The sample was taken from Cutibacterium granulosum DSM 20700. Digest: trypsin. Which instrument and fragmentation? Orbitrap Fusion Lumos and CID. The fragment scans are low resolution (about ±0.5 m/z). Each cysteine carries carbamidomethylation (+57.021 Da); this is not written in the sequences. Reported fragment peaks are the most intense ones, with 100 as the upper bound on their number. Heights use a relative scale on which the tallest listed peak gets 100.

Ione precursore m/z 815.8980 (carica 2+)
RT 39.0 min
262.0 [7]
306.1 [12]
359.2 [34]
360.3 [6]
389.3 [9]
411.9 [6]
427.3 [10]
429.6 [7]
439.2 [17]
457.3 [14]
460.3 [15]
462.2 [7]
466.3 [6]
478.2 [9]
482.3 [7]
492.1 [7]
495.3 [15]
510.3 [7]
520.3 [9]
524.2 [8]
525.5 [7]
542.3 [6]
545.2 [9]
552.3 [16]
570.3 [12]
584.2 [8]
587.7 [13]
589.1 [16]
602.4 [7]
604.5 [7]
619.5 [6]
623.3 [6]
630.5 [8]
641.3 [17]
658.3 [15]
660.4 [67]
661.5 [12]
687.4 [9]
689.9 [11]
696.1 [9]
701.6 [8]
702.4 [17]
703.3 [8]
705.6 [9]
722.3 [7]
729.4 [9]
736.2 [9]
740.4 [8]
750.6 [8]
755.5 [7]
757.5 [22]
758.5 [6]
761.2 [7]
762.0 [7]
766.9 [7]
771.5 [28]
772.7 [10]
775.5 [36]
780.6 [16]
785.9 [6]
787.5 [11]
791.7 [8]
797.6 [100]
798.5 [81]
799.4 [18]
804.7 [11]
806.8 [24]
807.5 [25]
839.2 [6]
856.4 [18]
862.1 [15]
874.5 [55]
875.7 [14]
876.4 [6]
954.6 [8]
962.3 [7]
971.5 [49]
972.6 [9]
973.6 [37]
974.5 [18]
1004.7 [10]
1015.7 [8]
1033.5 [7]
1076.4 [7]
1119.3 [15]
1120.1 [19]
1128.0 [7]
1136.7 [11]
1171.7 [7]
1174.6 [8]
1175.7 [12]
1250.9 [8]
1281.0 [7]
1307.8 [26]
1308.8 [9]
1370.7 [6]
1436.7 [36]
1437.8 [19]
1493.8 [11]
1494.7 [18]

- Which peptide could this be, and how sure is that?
  HGEGNYVVDAETLAR
Confidence: high, 99%

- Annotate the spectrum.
  359.2 is y3, 460.3 is y4, 660.4 is y6, 775.5 is y7, 874.5 is y8, 973.6 is y9, 1136.7 is y10, 1307.8 is y12, 1436.7 is y13, 1493.8 is y14, 495.3 is b5, 658.3 is b6, 856.4 is b8, 971.5 is b9, 1171.7 is b11, 306.1 is b3-H2O, 478.2 is b5-NH3, 641.3 is b6-NH3, 740.4 is b7-NH3, 630.5 is a6, 360.3 is y3 isotope, 661.5 is y6 isotope, 875.7 is y8 isotope, 972.6 is b9 isotope, 974.5 is y9 isotope, 1308.8 is y12 isotope, 1437.8 is y13 isotope

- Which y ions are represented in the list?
  y3, y4, y6, y7, y8, y9, y10, y12, y13 and y14.

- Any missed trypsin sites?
  Zero missed sites.